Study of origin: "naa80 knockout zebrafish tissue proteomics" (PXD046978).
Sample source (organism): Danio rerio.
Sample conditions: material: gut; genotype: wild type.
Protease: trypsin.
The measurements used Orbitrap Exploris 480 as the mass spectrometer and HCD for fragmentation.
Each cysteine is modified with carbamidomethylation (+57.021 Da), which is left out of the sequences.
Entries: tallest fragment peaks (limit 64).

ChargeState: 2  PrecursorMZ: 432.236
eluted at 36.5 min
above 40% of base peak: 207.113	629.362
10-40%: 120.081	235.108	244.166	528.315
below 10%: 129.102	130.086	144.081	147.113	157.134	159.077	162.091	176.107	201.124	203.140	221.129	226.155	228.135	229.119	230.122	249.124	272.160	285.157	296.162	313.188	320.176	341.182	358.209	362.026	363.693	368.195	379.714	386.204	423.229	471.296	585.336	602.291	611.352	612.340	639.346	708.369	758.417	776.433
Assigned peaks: Imm-F (120.08), y_1-18 (129.10), y_1-17 (130.09), y_1 (147.11), TG internal (159.08), a_2 (207.11), FT-28 internal (221.13), y_2-18 (226.16), LN internal (228.14), b_2 (235.11), y_2 (244.17), FT internal (249.12), TGL internal (272.16), GLN internal (285.16), y_3-17 (341.18), y_3 (358.21), y_7-18^2 (379.71), TGLN internal (386.20), precursor-18^2 (423.23), y_4 (471.30), y_5 (528.32), b_6-18 (602.29), y_6-18 (611.35), y_6-17 (612.34), y_6 (629.36), y_7-18 (758.42), y_7 (776.43)
Interpretation: SFTGLNPK (99%)
Mods: none | Theoretical neutral mass: 862.4549 Da | Share of listed intensity explained: 88% | Taxon: Danio rerio | Stretches of unproven order: none